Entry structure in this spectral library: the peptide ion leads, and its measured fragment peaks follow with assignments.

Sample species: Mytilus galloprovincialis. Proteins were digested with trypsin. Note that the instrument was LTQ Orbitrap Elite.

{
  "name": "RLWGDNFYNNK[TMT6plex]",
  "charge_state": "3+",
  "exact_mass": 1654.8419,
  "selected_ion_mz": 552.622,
  "x": [101.611,110.071,114.663,114.966,119.049,120.081,136.076,141.102,159.092,165.601,225.171,230.170,253.254,255.249,257.255,257.636,259.262,259.274,262.669,265.832,267.585,269.266,270.193,280.647,295.362,300.575,343.829,366.238,376.275,376.351,376.592,411.192,451.174,489.707,490.319,560.547,587.340,604.362,607.635,611.296,628.320,645.338,703.593,704.401,714.366,725.336,742.367,747.213,832.009,850.800,861.436,862.508,863.854,889.436,895.724,946.598,1074.896,1117.545,1156.293,1221.442,1358.662,1492.052,1494.001,1538.042],
  "intensity": [6,10,5,5,5,100,97,5,5,5,11,49,45,19,43,6,25,46,5,6,5,5,9,5,5,5,5,5,21,5,5,6,6,6,19,5,6,36,6,8,72,6,6,6,12,12,60,6,7,7,47,6,7,6,6,7,8,8,7,8,9,9,9,8],
  "ann": ["","","","","","F immonium","Y immonium","","W immonium","","","tag ion","","","","","","","","","","","b2","","","","","","y1","","","","","","y2","","y3-NH3","y3","","b5-NH3","b5","","","","a6","b6-NH3","b6","","","","a7","","","b7","","","","","","","","","",""]
}
Probability: 99%

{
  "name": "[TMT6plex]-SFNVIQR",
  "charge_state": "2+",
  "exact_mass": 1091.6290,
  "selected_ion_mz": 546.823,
  "x": [101.070,110.071,112.087,116.070,120.081,136.076,154.061,159.092,170.060,171.092,175.119,186.124,186.153,188.160,214.119,216.113,230.170,242.150,251.247,252.098,253.254,255.248,255.261,257.255,259.262,259.274,262.119,268.141,269.124,283.143,286.151,289.207,303.177,315.176,317.201,349.150,351.312,359.213,361.186,371.240,376.275,399.234,416.262,436.274,464.270,504.333,515.329,520.256,523.265,550.318,573.308,577.303,578.313,629.370,649.387,677.381,776.440,790.464,843.369,863.474,917.488,934.506,935.509,938.518],
  "intensity": [4,3,3,5,27,15,2,2,2,2,38,3,3,6,4,11,38,4,70,2,52,29,87,25,20,100,10,4,6,4,10,3,6,4,10,3,3,3,5,4,7,3,4,3,17,2,2,3,2,10,4,4,70,5,22,32,7,3,2,7,4,5,36,25],
  "ann": ["Q immonium","","R-NH3 immonium","","F immonium","","","","","","y1","","","","","","tag ion","","","","","","","","","","","","","","y2-NH3","a1","y2","","b1","","","","internal FNV","","","y3-NH3","y3","a2","b2","","y4","","","a3","","","b3","y5","a4","b4","y6","b5","","","","","",""]
}
Probability: 99%